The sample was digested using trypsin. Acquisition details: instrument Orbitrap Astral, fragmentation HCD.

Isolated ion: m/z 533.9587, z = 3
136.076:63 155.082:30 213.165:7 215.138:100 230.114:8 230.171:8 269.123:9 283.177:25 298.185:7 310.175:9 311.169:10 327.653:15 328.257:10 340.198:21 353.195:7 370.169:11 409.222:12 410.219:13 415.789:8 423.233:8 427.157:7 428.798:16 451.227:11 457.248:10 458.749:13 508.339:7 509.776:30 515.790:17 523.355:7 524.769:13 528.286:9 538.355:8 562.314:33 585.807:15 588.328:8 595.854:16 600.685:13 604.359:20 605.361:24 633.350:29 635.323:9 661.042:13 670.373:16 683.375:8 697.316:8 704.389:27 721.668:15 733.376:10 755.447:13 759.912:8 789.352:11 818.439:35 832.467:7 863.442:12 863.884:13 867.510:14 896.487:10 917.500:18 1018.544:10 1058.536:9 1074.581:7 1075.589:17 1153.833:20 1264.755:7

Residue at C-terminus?
Residue: valine (V).

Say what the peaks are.
m/z 215.138: y(2)
m/z 683.375: y(8)
m/z 896.487: y(10)
m/z 562.314: b(3)
m/z 633.350: b(4)
m/z 704.389: b(5)
m/z 818.439: b(6)
m/z 917.500: b(7)
m/z 1018.544: b(8)
m/z 1075.589: b(9)
m/z 1058.536: b(9)-NH3
m/z 605.361: a(4)
m/z 528.286: prec-NH3 3+
m/z 269.123: int(GPGG)
m/z 311.169: int(PGGV)

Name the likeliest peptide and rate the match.
#1 [+304.2071]-GAEAANVTGPGGVPV 99%

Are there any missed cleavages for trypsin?
No, none.

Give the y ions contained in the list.
y2, y8 and y10.

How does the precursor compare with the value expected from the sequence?
Calculated m/z: 533.9602; error: -2.9 ppm.